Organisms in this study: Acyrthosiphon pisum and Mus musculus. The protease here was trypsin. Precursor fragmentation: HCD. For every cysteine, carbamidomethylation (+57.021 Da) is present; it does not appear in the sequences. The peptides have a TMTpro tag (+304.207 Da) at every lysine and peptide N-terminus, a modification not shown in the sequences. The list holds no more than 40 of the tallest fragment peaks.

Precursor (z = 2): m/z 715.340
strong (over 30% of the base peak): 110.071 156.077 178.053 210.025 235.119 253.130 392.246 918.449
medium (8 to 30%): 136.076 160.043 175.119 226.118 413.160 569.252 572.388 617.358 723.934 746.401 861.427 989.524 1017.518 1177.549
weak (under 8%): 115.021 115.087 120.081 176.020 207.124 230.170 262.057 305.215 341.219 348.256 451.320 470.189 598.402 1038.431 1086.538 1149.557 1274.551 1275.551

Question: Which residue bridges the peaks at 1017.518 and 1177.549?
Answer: It works out to 160.031, which fits cysteine (C) with carbamidomethylation (residue mass 160.031).

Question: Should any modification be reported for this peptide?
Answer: The answer is no.

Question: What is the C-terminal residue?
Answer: Histidine (H)

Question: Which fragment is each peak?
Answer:
m/z 156.077: y1 +H
m/z 253.130: y2 +P
m/z 413.160: y3 +C
m/z 569.252: y5 +GV
m/z 1038.431: y9
m/z 392.246: b1 +S
m/z 617.358: b3 +PQ
m/z 746.401: b4 +E
m/z 861.427: b5 +D
m/z 918.449: b6 +G
m/z 1017.518: b7 +V
m/z 1177.549: b8 +C
m/z 235.119: y2-H2O
m/z 989.524: a7
m/z 1149.557: a8
m/z 226.118: internal-PQ
m/z 470.189: internal-PQED
m/z 110.071: immonium H
m/z 305.215: intact tag

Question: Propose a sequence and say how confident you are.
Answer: SPQEDGVCPH
Confidence: firm, 99%

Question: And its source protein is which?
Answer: Sorting nexin-8 (Snx8, Q8CFD4, Mus musculus), residues 450 to 459.